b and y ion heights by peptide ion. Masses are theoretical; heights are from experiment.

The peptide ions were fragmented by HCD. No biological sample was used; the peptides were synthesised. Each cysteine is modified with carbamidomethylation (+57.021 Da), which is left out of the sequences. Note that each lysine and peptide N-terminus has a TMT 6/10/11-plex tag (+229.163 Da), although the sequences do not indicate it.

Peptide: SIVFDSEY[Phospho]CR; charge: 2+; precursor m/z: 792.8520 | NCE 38
  175.1190:62 (y1+)
  317.2022:77 (b1+)
  335.1496:9 (y2+)
  430.2863:81 (b2+)
  529.3547:60 (b3+)
  578.1793:23 (y3+)
  676.4232:22 (b4+)
  707.2219:5 (y4+)
  791.4501:71 (b5+)
  794.2539:100 (y5+)
  878.4821:15 (b6+)
  909.2808:14 (y6+)
  1007.5247:22 (b7+)
  1056.3492:24 (y7+)
  1155.4176:24 (y8+)
  1250.5543:4 (b8+)
  1268.5017:11 (y9+)

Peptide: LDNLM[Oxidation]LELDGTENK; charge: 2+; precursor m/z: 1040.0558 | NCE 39
  343.2543:37 (b1+)
  376.2757:40 (y1+)
  458.2812:100 (b2+)
  490.3187:40 (y2+)
  572.3242:53 (b3+)
  619.3613:16 (y3+)
  685.4082:33 (b4+)
  720.4089:6 (y4+)
  777.4304:59 (y5+)
  832.4436:5 (b5+)
  892.4573:13 (y6+)
  945.5276:3 (b6+)
  1005.5414:12 (y7+)
  1074.5703:3 (b7+)
  1134.5840:7 (y8+)
  1247.6681:6 (y9+)
  1302.6813:2 (b9+)

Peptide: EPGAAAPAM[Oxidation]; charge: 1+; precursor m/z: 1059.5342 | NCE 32
  166.0532:3 (y1+)
  237.0903:2 (y2+)
  334.1431:27 (y3+)
  359.2128:47 (b1+)
  405.1802:7 (y4+)
  456.2656:3 (b2+)
  513.2870:7 (b3+)
  584.3242:30 (b4+)
  655.3613:70 (b5+)
  701.3287:19 (y8+)
  726.3984:100 (b6+)
  823.4511:3 (b7+)
  894.4882:10 (b8+)

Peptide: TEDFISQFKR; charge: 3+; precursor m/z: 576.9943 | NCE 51
  175.1190:26 (y1+)
  331.2179:10 (b1+)
  460.2605:16 (b2+)
  504.3136:3 (y6++)
  575.2874:100 (b3+)
  577.8478:1 (y7++)
  679.4453:1 (y3+)
  722.3558:17 (b4+)
  835.4399:3 (b5+)
  894.5359:3 (y5+)
  922.4719:1 (b6+)

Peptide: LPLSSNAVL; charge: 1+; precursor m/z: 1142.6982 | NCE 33
  343.2543:100 (b1+)
  440.3070:11 (b2+)
  553.3911:32 (b3+)
  590.3144:2 (y6+)
  640.4232:24 (b4+)
  727.4551:14 (b5+)
  800.4512:41 (y8+)
  841.4981:30 (b6+)
  912.5352:50 (b7+)
  1011.6036:34 (b8+)

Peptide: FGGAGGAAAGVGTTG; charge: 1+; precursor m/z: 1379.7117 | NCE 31
  377.2386:25 (b1+)
  434.2601:13 (b2+)
  491.2816:17 (b3+)
  562.3187:34 (b4+)
  619.3401:23 (b5+)
  633.3203:2 (y8+)
  676.3616:38 (b6+)
  747.3987:81 (b7+)
  818.4358:100 (b8+)
  889.4730:88 (b9+)
  946.4944:90 (b10+)
  1003.4803:4 (y14+)
  1045.5629:67 (b11+)
  1102.5842:20 (b12+)
  1203.6320:16 (b13+)
  1304.6797:9 (b14+)

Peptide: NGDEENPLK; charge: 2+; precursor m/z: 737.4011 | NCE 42
  344.2131:37 (b1+)
  376.2757:100 (y1+)
  401.2346:17 (b2+)
  489.3598:13 (y2+)
  516.2615:93 (b3+)
  586.4125:87 (y3+)
  645.3041:33 (b4+)
  700.4555:16 (y4+)
  774.3467:42 (b5+)
  829.4981:6 (y5+)
  888.3896:51 (b6+)
  958.5406:4 (y6+)
  985.4424:7 (b7+)
  1098.5265:4 (b8+)
  1130.5891:2 (y8+)

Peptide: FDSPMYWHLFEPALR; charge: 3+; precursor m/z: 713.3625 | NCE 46
  175.1190:62 (y1+)
  288.2030:8 (y2+)
  359.2401:3 (y3+)
  377.2386:23 (b1+)
  456.2929:98 (y4+)
  491.7771:1 (y8++)
  492.2656:100 (b2+)
  579.2976:93 (b3+)
  585.3355:8 (y5+)
  676.3503:17 (b4+)
  732.4039:31 (y6+)
  780.3950:11 (y12++)
  807.3909:62 (b5+)
  845.4880:26 (y7+)
  970.4542:24 (b6+)
  982.5469:9 (y8+)
  1156.5334:4 (b7+)
  1168.6262:2 (y9+)

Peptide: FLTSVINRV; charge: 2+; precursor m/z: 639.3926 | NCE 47
  118.0863:1 (y1+)
  274.1874:15 (y2+)
  377.2386:95 (b1+)
  388.2303:10 (y3+)
  490.3227:46 (b2+)
  501.3144:15 (y4+)
  580.8531:5 (b8++)
  591.3704:45 (b3+)
  600.3828:6 (y5+)
  678.4024:100 (b4+)
  687.4148:9 (y6+)
  777.4708:33 (b5+)
  788.4625:10 (y7+)
  890.5549:6 (b6+)
  901.5466:10 (y8+)

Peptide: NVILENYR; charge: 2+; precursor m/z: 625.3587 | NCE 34
  175.1190:79 (y1+)
  338.1823:14 (y2+)
  344.2131:64 (b1+)
  443.2816:72 (b2+)
  452.2252:71 (y3+)
  556.3656:100 (b3+)
  581.2678:14 (y4+)
  669.4497:68 (b4+)
  694.3519:41 (y5+)
  798.4922:88 (b5+)
  807.4359:67 (y6+)
  906.5043:36 (y7+)
  912.5352:71 (b6+)
  1075.5985:16 (b7+)